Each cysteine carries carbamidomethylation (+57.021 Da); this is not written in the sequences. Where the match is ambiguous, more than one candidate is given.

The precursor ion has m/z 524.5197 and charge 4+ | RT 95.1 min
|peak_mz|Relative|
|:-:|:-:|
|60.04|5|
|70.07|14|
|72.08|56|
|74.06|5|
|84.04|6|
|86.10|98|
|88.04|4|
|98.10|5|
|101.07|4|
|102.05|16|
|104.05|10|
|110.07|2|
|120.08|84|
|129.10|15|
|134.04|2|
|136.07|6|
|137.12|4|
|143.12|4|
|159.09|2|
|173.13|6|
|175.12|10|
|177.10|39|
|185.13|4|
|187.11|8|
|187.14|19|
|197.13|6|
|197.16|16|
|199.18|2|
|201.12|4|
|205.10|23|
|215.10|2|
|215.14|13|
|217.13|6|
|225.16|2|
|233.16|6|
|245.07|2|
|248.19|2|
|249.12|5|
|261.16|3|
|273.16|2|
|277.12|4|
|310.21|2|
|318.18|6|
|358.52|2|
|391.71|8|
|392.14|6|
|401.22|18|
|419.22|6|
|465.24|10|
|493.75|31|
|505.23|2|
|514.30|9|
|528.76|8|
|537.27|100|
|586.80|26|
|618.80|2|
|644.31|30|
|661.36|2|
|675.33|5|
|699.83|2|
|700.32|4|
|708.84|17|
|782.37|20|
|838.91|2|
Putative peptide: GFLTIFEDVSGFGAWHRR - almost certain
Modified residues: none
Formula: C98H139N27O25
Calculated monoisotopic mass: 2094.0435 Da
Precursor mass error: +2.9 ppm
Intensity explained: 86%
Residues the ladder does not order: G1-F2, G13-R17
Labelled peaks: 175.12 is y1, 391.71 is y6++, 465.24 is y7++, 493.75 is y8++, 537.27 is y9++, 358.52 is y9+++, 586.80 is y10++, 644.31 is y11++, 708.84 is y12++, 782.37 is y13++, 838.91 is y14++, 205.10 is b2, 318.18 is b3, 419.22 is b4, 528.76 is y9-NH3++, 699.83 is y12-H2O++, 700.32 is y12-NH3++, 401.22 is b4-H2O, 514.30 is b5-H2O, 661.36 is b6-H2O, 177.10 is a2, 187.11 is internal VS, 187.14 is internal LT-CO, 197.13 is internal LT-H2O, 215.10 is internal DV, 215.14 is internal LT, 233.16 is internal FL-CO, 245.07 is internal ED, 249.12 is internal FE-CO, 261.16 is internal FL, 277.12 is internal FE, 392.14 is internal FED, 505.23 is internal IFED, 60.04 is imm S, 72.08 is imm V, 74.06 is imm T, 84.04 is imm E-H2O, 86.10 is imm L/I, 88.04 is imm D, 102.05 is imm E, 110.07 is imm H, 120.08 is imm F, 159.09 is imm W

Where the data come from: Sample organism: Homo sapiens. Recorded for this sample: strain: U2OS; material: cells; method: SILAC labelling, Q Exactive. enzyme=trypsin. Fragmentation used: HCD.